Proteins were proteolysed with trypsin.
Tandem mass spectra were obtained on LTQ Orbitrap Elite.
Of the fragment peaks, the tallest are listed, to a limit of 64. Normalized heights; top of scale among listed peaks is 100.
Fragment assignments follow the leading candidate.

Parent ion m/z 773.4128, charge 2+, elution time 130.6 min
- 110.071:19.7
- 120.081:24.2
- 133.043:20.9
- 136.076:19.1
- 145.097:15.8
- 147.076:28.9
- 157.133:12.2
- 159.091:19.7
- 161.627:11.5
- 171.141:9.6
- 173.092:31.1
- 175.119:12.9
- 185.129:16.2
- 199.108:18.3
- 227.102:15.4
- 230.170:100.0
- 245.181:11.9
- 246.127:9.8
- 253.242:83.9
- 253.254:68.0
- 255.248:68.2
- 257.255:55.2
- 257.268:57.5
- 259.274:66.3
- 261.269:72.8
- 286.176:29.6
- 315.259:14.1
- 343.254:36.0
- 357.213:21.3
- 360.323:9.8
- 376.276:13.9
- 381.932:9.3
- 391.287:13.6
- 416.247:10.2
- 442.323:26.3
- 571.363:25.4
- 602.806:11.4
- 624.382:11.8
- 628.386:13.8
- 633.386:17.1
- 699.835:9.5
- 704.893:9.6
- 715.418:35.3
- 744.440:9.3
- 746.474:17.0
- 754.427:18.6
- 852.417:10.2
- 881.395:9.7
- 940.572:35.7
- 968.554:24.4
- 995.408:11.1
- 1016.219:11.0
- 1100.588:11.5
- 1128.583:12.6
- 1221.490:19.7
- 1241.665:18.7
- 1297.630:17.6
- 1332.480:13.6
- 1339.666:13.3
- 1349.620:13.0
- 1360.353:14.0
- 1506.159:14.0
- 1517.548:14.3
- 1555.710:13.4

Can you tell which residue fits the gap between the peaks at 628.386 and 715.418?
With a residue mass of 87.032, serine (S) matches the gap of 87.032.

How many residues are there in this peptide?
13 residues.

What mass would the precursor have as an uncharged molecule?
From (m/z − 1.00728) × 2 we get 1544.811 Da.

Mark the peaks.
230.170 [whole tag], 343.254 [b1], 715.418 [b5], 147.076 [y1], 442.323 [b2], 571.363 [b3], 968.554 [b8], 133.043 [immonium C(cam)], 1241.665 [b10], 754.427 [b6-H2O], 315.259 [a1], 628.386 [b4], 1128.583 [b9], 1100.588 [a9]

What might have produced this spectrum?
[+229.1629]-LVEGSGPVC[+57.0215]LSAQ (near certain)

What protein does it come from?
Nucleophosmin 1 (MGAL_10B087379, A0A8B6CK33), residues 108 to 120.

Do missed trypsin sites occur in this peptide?
No site was missed.

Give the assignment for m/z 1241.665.
The peak at m/z 1241.665 is b10: the first 10 residues (LVEGSGPVCL), charge 1+.

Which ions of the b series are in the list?
b1, b2, b3, b4, b5, b8, b9 and b10.